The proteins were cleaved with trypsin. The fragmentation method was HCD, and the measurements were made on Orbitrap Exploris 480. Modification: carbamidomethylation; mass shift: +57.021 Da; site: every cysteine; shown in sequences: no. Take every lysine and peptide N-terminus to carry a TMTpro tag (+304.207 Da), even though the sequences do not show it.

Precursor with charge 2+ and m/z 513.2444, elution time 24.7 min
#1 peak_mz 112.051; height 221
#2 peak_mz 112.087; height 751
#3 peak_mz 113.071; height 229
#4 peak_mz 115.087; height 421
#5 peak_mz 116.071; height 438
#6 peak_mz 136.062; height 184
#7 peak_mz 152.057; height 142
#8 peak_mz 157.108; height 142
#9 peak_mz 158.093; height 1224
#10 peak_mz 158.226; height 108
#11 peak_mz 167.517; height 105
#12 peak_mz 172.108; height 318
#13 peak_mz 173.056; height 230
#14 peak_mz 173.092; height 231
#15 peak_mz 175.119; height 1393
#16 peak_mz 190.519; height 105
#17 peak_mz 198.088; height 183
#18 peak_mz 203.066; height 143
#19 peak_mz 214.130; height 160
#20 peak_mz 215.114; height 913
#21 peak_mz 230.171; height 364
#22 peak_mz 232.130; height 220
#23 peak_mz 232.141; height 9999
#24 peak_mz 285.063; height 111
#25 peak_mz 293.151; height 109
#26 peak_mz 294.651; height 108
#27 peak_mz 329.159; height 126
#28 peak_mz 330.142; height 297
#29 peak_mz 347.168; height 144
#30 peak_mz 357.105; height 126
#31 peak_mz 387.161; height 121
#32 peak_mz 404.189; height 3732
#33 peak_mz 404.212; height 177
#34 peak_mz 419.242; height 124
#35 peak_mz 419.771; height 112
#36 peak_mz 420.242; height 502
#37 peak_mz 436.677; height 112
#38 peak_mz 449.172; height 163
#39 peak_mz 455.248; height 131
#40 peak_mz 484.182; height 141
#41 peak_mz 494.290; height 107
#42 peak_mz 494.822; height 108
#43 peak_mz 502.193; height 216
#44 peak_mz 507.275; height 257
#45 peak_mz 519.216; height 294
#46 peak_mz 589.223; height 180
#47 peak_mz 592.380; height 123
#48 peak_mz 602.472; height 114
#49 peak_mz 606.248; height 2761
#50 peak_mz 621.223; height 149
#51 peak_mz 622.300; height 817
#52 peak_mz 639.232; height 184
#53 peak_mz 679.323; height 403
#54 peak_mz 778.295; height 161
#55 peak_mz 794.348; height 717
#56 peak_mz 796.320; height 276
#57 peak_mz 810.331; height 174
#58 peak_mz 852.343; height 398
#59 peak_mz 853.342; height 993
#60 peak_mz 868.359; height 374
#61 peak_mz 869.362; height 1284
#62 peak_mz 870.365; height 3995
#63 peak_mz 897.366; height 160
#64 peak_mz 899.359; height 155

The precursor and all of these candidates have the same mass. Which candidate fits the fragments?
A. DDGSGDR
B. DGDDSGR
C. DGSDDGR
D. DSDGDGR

Answer: D

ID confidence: confident
Annotation: 112.09 immonium R-NH3; 157.11 y1-H2O; 158.09 y1-NH3; 173.06 int DG; 175.12 y1; 203.07 int SD; 214.13 y2-H2O; 215.11 y2-NH3; 232.14 y2; 329.16 y3-H2O; 330.14 y3-NH3; 347.17 y3; 387.16 y4-NH3; 404.19 y4; 420.24 b1; 502.19 y5-NH3; 507.28 b2; 519.22 y5; 589.22 y6-NH3; 606.25 y6; 622.30 b3; 679.32 b4; 794.35 b5